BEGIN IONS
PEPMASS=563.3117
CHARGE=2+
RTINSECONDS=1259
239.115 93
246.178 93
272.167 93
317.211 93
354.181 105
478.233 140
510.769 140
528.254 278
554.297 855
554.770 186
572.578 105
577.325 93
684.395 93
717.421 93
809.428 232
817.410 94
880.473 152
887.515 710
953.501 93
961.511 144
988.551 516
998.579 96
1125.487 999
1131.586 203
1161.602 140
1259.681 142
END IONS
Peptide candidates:
1) HTVASALEAVK | 99%
Mods: none; Elemental formula: C49H84N14O16; Calculated monoisotopic mass: 1124.6190 Da; Error: -9.0 ppm; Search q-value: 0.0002; Observed mass: 1124.609 Da; Stretches of unproven order: V3-A4, S5-E8, V10-K11
Matched peaks:
- 246.178: y2+ +VK
- 317.211: y3+ +A
- 717.421: y7+
- 887.515: y9+ +VA
- 988.551: y10+ +T
- 239.115: b2+ +HT
- 809.428: b8+
- 880.473: b9+ +A
- 478.233: b5-H2O+
- 961.511: b10-H2O+
- 554.297: parent-H2O++

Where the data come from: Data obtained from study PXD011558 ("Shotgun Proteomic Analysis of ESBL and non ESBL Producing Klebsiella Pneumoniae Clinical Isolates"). The sample material stems from Klebsiella pneumoniae subsp. pneumoniae KP5-1. Proteins reduced with DTT, alkylated with iodoacetamide and digested overnight with trypsin at 37°C; analysed by shotgun LC-MS/MS on a TripleTOF 5600. Proteolysis: trypsin. Spectra were acquired on TripleTOF 5600.